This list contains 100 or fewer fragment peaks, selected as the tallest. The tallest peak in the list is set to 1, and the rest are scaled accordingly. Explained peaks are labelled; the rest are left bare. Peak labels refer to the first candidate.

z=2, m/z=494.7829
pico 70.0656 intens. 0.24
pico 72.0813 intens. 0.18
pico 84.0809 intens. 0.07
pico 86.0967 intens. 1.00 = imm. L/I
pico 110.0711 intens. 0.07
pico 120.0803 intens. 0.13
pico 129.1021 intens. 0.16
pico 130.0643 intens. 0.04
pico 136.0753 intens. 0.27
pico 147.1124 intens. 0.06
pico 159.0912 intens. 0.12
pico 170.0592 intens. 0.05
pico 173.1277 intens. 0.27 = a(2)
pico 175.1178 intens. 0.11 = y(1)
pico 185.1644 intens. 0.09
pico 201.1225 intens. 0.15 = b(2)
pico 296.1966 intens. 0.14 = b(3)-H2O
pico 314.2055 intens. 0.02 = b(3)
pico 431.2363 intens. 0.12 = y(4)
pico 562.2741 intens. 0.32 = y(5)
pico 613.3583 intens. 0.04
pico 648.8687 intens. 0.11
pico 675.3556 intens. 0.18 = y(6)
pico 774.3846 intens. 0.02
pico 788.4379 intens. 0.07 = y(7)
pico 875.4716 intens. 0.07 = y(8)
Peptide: LSLLMAGQR
Posterior probability: 99%
Calculated mass: 987.5535 Da
Error: -2.3 ppm
Share of listed intensity explained: 60%
Bond coverage: 6 of 8
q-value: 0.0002
Protein match: DNA polymerase III subunit delta (holA, Q88DM9)
Position in protein: 331-339
Species: Pseudomonas putida
Observed mass: 987.551 Da
Order not shown by the fragments: A6-Q8

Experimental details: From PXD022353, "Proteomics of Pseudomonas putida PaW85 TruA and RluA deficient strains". The material is from Pseudomonas putida KT2440. Recorded for this sample: strain: PaW85 (KT2440 isogenic); material: whole cells; genotype: truA deletion; medium: M9 glucose + casamino acids; time: mid-log phase. Peptides were produced with trypsin as the protease. The data come from LTQ Orbitrap XL.